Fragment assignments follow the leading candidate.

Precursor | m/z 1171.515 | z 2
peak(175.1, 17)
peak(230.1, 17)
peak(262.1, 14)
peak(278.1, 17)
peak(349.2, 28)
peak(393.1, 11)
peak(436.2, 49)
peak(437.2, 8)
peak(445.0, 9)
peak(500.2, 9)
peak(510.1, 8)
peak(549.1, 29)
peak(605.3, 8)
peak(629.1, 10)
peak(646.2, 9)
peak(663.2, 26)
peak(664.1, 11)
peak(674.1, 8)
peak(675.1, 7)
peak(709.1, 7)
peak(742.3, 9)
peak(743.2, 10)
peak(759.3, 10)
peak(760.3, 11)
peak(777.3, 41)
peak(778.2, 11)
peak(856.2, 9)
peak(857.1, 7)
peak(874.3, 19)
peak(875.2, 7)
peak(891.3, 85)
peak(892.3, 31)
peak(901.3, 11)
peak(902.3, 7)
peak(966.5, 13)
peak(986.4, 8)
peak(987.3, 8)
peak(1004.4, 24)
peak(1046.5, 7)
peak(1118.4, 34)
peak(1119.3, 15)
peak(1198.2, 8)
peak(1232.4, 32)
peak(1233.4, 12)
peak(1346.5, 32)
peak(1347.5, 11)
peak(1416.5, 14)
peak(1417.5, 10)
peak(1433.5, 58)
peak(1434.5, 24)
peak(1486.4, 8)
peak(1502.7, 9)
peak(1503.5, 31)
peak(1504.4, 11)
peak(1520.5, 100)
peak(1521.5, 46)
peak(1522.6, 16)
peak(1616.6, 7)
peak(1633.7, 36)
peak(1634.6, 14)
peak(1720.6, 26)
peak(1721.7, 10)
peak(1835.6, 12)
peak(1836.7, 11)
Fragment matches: {"y1": 175.1, "y2": 262.1, "b2": 278.1, "y3": 349.2, "b3": 393.1, "y4": 436.2, "y4 M+1": 437.2, "y5": 549.1, "y6-NH3": 646.2, "y6": 663.2, "y6 M+1": 664.1, "b6": 709.1, "y7-H2O": 759.3, "y7": 777.3, "y7 M+1": 778.2, "y8-NH3": 874.3, "y8-NH3 M+1": 875.2, "y8": 891.3, "y8 M+1": 892.3, "y18-H2O++": 966.5, "y9-H2O": 986.4, "y9-NH3": 987.3, "y9": 1004.4, "y10": 1118.4, "y10 M+1": 1119.3, "y11": 1232.4, "y11 M+1": 1233.4, "y12": 1346.5, "y12 M+1": 1347.5, "y13-NH3": 1416.5, "y13-NH3 M+1": 1417.5, "y13": 1433.5, "y13 M+1": 1434.5, "y14-H2O": 1502.7, "y14": 1520.5, "y14 M+1": 1521.5, "y15-NH3": 1616.6, "y15": 1633.7, "y15 M+1": 1634.6, "y16": 1720.6, "y16 M+1": 1721.7, "y17": 1835.6, "y17 M+1": 1836.7}
Sequence: YNDNN[Deamidated]SISSNNNINNNLSSSR
Confidence in the match: about even
Close rivals: YNDN[Deamidated]NSISSNNNINNNLSSSR, about even
The peaks do not settle the modification site.
Observed mass: 2341.015 Da

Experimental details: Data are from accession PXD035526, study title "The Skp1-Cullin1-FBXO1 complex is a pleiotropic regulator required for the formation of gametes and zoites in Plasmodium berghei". Source organism: Plasmodium berghei anka. Recorded for this sample: strain: ANKA; extract: anti-HA co-immunoprecipitation. MS2 resolution: low (0.5 m/z tolerance).